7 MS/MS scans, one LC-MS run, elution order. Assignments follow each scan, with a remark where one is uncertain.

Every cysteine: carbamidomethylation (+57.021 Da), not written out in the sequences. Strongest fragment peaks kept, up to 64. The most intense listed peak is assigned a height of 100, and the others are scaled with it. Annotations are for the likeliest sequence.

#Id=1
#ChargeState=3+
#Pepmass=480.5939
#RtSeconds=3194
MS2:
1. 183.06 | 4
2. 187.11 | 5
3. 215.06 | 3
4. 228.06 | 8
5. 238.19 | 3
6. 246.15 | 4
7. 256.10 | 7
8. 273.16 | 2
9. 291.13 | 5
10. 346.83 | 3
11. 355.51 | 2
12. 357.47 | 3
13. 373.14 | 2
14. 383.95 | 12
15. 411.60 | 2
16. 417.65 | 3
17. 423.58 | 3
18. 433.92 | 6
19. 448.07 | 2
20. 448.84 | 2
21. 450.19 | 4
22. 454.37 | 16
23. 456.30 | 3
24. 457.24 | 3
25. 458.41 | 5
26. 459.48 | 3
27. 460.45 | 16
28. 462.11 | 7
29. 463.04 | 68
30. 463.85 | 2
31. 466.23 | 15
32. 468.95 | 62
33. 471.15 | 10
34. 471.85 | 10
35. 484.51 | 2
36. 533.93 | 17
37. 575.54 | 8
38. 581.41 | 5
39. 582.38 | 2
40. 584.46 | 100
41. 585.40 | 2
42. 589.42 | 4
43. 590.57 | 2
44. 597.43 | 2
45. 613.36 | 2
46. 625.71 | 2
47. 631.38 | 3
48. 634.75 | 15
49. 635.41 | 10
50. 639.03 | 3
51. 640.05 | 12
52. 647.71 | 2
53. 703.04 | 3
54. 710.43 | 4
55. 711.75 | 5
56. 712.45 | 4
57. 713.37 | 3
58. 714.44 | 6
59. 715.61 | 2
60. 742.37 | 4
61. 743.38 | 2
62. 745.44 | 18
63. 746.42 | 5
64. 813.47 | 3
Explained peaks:
b2: 273.16
y7++: 433.92
y3: 450.19
y9++: 533.93
y4: 581.41
y4 13C: 582.38
y10++: 584.46
b6: 631.38
y11++: 634.75
y5: 710.43
Potential peptides:
1) [+43.0058]-KTTVTGVEMFRK: leaning
2) K[+43.0058]TTVTGVEMFRK: doubtful
The site of the modification is ambiguous.

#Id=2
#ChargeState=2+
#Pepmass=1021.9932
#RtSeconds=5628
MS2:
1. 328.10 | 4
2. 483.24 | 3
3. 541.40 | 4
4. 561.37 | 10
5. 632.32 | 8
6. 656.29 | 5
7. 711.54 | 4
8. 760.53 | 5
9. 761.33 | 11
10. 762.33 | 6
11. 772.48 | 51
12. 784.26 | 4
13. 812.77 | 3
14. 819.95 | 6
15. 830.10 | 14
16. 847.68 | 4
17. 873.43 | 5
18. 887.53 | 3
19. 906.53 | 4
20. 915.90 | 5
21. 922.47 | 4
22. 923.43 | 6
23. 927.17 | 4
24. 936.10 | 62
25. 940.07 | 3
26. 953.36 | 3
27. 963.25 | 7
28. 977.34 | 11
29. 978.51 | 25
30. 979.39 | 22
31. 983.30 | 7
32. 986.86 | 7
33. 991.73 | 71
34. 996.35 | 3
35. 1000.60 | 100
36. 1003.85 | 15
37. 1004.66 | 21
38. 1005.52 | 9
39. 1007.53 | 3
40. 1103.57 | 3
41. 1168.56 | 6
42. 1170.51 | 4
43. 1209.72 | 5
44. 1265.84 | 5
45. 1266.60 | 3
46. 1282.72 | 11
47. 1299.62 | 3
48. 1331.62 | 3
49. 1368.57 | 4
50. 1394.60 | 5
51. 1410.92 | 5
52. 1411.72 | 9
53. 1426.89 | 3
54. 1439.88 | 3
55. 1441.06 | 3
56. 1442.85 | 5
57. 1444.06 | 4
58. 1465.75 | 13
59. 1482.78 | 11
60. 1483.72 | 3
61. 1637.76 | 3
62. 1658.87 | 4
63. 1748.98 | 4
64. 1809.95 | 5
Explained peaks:
y5: 561.37
y6: 632.32
y7: 761.33
y7 13C: 762.33
y14++: 772.48
y15++: 830.10
y16++: 887.53
y17++: 936.10
b8: 953.36
y9: 977.34
b11: 1282.72
b12-NH3: 1394.60
b12: 1411.72
y13: 1442.85
b13-NH3: 1465.75
b13: 1482.78
b13 13C: 1483.72
y15: 1658.87
b16: 1809.95
Potential peptides:
1) [+43.0058]-EPDDTPVRLTDEAPMVSK: fairly confident
Modified residues: carbamylation on the N-terminus; Precursor mass error: +4.5 ppm; Bond coverage: 11 of 17; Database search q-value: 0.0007

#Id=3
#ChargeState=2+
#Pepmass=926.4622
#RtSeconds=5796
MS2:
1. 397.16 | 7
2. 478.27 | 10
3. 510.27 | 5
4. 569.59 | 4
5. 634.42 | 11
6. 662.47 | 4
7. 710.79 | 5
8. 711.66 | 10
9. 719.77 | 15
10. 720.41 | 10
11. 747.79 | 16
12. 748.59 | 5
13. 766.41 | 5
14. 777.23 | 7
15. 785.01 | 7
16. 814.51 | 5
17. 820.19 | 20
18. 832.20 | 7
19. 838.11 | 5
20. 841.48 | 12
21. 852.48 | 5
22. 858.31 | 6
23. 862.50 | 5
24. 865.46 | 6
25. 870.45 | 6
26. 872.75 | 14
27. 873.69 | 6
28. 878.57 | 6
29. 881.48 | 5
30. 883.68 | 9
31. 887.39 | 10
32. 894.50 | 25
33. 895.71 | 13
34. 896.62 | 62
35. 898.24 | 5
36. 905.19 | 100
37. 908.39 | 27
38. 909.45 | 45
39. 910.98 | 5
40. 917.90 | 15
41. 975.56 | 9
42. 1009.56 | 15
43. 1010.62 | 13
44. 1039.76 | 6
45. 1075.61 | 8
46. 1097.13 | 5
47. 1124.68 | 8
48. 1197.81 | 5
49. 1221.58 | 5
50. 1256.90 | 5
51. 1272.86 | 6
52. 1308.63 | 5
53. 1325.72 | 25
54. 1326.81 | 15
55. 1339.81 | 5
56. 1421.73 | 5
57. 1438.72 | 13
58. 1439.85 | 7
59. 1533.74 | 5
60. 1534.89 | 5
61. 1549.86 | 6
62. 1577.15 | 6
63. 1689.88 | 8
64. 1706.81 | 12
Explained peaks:
b3-NH3: 397.16
y4: 478.27
b4-NH3: 510.27
y5: 634.42
y12++: 719.77
y7: 894.50
y8: 1009.56
y8 13C: 1010.62
y9: 1124.68
y10-NH3: 1221.58
y11-NH3: 1308.63
y11: 1325.72
y11 13C: 1326.81
y12-NH3: 1421.73
y12: 1438.72
y12 13C: 1439.85
y13-H2O: 1549.86
Potential peptides:
1) [+43.0058]-QLEISNDDFIRTTEK: doubtful

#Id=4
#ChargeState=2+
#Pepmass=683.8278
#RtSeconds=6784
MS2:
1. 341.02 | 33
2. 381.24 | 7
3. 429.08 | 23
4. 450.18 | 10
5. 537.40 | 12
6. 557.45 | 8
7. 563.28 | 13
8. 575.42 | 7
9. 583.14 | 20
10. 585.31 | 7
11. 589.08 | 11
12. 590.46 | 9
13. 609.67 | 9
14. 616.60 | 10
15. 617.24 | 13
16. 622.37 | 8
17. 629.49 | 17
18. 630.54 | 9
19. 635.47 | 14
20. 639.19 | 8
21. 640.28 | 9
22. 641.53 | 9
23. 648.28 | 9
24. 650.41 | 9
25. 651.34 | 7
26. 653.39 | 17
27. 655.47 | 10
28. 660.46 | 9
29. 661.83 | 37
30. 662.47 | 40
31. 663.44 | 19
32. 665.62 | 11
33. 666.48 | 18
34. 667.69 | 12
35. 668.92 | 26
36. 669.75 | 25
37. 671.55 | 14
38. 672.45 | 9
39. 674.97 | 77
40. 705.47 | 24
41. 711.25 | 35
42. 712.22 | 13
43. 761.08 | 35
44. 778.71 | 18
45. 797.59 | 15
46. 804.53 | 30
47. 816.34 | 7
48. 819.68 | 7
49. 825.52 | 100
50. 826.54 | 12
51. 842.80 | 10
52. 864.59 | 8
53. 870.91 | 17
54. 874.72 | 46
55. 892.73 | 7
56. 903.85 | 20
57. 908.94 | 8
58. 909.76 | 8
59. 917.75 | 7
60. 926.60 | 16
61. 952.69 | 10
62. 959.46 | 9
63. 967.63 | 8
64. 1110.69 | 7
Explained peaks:
b3: 450.18
b4: 563.28
y5: 590.46
b5: 662.47
b5 13C: 663.44
precursor-H2O++: 674.97
y6: 705.47
y7: 804.53
b7: 864.59
y8: 917.75
b8-H2O: 959.46
Potential peptides:
1) [+43.0058]-YNELVDSLNEK: fairly confident
Modified residues: carbamylation on the N-terminus; Precursor mass error: -0.1 ppm; Bond coverage: 5 of 10; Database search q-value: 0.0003

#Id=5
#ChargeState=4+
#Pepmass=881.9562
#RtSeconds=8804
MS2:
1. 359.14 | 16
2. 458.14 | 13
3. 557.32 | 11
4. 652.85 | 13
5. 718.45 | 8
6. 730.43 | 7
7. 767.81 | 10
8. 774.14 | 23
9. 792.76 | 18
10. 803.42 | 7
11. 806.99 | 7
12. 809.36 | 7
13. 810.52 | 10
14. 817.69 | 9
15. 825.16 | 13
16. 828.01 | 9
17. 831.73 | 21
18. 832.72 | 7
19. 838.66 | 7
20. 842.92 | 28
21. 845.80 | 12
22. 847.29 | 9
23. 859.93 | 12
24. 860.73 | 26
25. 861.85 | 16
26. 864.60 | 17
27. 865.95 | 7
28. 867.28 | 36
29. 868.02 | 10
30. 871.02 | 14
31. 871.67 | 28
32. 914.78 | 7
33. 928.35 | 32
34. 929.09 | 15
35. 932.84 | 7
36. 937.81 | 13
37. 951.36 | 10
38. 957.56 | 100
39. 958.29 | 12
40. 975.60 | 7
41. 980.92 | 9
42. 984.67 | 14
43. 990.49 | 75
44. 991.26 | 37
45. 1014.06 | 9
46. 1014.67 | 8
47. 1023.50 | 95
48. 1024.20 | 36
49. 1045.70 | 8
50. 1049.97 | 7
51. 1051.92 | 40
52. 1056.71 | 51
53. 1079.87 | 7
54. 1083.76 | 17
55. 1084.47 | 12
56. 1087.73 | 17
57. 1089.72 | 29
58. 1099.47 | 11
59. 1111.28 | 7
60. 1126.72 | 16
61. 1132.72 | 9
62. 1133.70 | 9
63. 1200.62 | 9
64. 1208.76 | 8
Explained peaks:
b3: 359.14
b4: 458.14
b5: 557.32
y11++: 652.85
y13++ or y20+++: 774.14
y21+++: 806.99
y14++: 831.73
b16-H2O++: 865.95
y24+++: 928.35
b17++: 932.84
y16++: 937.81
y25+++: 957.56
y27+++: 1023.50
b28+++: 1051.92
y28+++: 1056.71
y29+++: 1099.47
b20++: 1111.28
Potential peptides:
1) [+43.0058]-DAEVVVSHNIVTSRTPDDLEAFNRESLNLLK: doubtful

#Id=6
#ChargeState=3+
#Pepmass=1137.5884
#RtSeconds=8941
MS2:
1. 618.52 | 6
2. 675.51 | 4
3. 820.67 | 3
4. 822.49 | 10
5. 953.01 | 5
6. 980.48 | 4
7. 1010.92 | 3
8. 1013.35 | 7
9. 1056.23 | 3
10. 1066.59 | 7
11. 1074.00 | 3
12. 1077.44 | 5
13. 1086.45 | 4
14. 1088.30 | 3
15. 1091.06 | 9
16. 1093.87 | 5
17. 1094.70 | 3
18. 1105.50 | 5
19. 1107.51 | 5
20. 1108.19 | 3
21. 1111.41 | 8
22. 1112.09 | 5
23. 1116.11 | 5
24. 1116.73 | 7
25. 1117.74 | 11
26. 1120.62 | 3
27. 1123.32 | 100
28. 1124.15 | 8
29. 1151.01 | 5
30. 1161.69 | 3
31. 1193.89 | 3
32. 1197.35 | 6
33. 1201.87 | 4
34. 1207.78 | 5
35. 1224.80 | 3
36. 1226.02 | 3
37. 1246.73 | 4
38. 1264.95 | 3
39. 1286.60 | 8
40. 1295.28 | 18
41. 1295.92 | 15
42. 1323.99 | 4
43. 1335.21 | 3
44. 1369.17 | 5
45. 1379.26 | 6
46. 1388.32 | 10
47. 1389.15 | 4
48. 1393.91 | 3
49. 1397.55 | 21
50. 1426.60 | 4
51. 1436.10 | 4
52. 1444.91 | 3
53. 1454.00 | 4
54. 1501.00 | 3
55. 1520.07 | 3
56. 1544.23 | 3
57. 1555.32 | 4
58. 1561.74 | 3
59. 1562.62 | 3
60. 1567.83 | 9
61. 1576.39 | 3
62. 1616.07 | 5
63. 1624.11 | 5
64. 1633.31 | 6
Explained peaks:
b5: 618.52
b6: 675.51
y7: 820.67
b7: 822.49
y8: 980.48
y20++: 1013.35
y21++: 1091.06
y23++: 1197.35
y11: 1207.78
y25-H2O++: 1286.60
y25++: 1295.28
y27++: 1397.55
y28++: 1454.00
b30++: 1576.39
Potential peptides:
1) [+43.0058]-FVSQIGFPVIVRPAYTLGGTGGGICSNETELK: fairly confident
Modified residues: carbamylation on the N-terminus; Precursor mass error: +2.7 ppm; Bond coverage: 11 of 31; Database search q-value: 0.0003

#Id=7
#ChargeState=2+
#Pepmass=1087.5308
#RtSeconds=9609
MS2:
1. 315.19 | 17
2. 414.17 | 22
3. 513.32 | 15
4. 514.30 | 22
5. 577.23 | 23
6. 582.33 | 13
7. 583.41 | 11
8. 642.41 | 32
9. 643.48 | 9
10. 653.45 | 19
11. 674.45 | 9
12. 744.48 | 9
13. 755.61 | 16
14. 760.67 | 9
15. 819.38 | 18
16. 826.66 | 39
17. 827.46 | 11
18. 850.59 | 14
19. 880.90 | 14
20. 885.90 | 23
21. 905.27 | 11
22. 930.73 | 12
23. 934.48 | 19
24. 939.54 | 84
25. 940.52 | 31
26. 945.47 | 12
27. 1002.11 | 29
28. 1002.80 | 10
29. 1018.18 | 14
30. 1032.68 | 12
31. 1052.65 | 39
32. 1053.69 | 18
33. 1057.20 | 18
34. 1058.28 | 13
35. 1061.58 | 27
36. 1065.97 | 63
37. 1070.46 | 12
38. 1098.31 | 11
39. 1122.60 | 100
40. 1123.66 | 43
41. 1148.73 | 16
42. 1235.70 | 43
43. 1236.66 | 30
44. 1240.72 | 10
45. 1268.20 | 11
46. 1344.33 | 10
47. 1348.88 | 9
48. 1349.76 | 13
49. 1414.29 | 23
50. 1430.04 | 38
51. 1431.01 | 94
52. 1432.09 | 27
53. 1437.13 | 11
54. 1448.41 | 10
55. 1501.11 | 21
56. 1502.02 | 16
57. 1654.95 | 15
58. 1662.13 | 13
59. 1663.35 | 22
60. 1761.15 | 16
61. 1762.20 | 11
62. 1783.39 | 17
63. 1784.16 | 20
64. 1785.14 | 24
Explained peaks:
b3: 414.17
y5: 577.23
b5: 642.41
b5 13C: 643.48
b6: 755.61
y7: 819.38
b7: 826.66
b7 13C: 827.46
y8: 934.48
b8: 939.54
b8 13C: 940.52
b9: 1052.65
b9 13C: 1053.69
y10: 1122.60
y10 13C: 1123.66
y11: 1235.70
y11 13C: 1236.66
b11: 1240.72
y12: 1348.88
b15: 1654.95
y16: 1761.15
y16 13C: 1762.20
Potential peptides:
1) [+43.0058]-ELQDIIAILGMDELGEEDK: fairly confident
Modified residues: carbamylation on the N-terminus; Precursor mass error: +0.5 ppm; Bond coverage: 10 of 18; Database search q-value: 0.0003

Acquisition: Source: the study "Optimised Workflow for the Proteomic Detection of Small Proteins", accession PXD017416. This sample is of Bacillus subtilis subsp. subtilis str. 168 origin. Sample details: strain: 168 trp+; material: cells; extract: Lys-C digest; method: LTQ Orbitrap Elite, CID. Fragmentation used: CID. Expect fragment mass errors of up to 0.5 m/z.